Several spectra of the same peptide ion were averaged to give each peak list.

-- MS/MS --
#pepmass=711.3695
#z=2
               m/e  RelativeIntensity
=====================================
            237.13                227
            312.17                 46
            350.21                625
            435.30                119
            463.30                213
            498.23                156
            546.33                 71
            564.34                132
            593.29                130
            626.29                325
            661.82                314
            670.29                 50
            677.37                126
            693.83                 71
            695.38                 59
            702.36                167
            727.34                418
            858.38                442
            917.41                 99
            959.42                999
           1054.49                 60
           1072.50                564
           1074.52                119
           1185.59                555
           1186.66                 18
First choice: VHLITMTGAGEHR (99%)
Modified residues: none; Share of listed intensity explained: 94%; Cleavages seen: 9 of 12; Residues whose order the peaks leave open: G8-A9, G10-E11, H12-R13
Ions assigned:
959.42: y9
350.21: b3
1072.50: y10
1185.59: y11
858.38: y8
727.34: y7
626.29: y6
661.82: y12^2+
237.13: b2
463.30: b4
702.36: precursor-H2O^2+
498.23: y4
564.34: b5
593.29: y11^2+
677.37: b6-H2O
435.30: a4
546.33: b5-H2O
1054.49: y10-H2O
695.38: b6
312.17: y2

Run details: Sampled organism(s): Zea mays. Fragmentation was carried out by CID.